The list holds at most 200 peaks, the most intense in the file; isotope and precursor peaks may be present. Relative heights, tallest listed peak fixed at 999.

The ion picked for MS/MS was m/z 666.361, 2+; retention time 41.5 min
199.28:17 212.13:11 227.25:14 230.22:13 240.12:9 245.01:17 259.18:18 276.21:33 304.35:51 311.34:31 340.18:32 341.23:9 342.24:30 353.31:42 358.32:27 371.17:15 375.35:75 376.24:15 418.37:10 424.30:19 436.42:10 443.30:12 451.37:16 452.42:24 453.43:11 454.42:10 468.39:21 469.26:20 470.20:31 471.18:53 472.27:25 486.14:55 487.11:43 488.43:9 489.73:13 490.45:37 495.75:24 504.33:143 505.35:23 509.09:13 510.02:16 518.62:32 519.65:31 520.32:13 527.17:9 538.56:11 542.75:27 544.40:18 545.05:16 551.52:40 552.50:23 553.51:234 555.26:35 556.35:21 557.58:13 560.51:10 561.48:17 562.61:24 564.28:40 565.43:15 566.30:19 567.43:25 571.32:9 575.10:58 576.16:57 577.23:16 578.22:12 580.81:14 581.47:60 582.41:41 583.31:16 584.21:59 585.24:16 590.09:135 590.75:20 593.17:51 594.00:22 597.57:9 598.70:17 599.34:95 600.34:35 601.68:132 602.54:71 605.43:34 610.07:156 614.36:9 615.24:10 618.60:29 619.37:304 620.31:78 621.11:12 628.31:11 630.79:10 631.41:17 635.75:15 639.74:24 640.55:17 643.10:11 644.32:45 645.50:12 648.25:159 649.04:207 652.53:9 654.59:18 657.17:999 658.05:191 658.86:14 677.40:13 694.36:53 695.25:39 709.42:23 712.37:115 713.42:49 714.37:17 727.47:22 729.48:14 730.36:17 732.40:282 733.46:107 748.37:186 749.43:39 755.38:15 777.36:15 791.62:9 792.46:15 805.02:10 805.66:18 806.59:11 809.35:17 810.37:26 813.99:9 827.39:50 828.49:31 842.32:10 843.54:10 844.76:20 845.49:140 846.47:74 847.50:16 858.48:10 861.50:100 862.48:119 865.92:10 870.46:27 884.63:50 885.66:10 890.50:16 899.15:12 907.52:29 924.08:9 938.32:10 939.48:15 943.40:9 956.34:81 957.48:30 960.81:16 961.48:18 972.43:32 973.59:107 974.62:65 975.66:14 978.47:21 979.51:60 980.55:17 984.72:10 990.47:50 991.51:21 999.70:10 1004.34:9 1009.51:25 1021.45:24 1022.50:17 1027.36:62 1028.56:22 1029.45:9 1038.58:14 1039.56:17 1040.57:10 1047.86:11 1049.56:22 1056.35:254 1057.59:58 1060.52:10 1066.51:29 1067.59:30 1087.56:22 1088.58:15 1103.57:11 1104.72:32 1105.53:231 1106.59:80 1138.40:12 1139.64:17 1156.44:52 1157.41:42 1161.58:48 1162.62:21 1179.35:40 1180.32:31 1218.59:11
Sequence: ILDEIEEHSIK(+6.02) (confidence 99%)
Modifications: a heavy SILAC label on K11
Calculated mass: 1330.7076 Da
Cleavages seen: 8 of 10
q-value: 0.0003
From protein: Septin-2 (Septin2, P42208)
Protein positions: 199-209
Species: Mus musculus
Precursor neutral mass: 1330.707 Da
Peaks accounted for: {"353.31": "y3", "619.37": "y5", "748.37": "y6", "861.50": "y7", "990.47": "y8", "1105.53": "y9", "553.51": "y9(2+)", "610.07": "y10(2+)", "342.24": "b3", "471.18": "b4", "584.21": "b5", "979.51": "b8", "1066.51": "b9", "973.59": "y8-NH3", "1087.56": "y9-H2O", "1161.58": "b10-H2O", "657.17": "precursor-H2O(2+)", "585.24": "b5 M+1", "620.31": "y5 M+1", "749.43": "y6 M+1", "974.62": "y8-NH3 M+1", "980.55": "b8 M+1", "991.51": "y8 M+1", "1088.58": "y9-H2O M+1", "1106.59": "y9 M+1", "1162.62": "b10-H2O M+1"}

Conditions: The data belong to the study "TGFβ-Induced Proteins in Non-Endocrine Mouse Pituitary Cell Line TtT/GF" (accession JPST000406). The sample was taken from Mus musculus. Recorded for this sample: strain: TtT/GF; material: cultured cells; silac mix: vehicle (light) and SB431542 TGFβ receptor I inhibitor (heavy); fraction: fraction 3. Proteins were subjected to digestion with trypsin. Acquired on LTQ Orbitrap. MS2 resolution: low (0.5 m/z tolerance).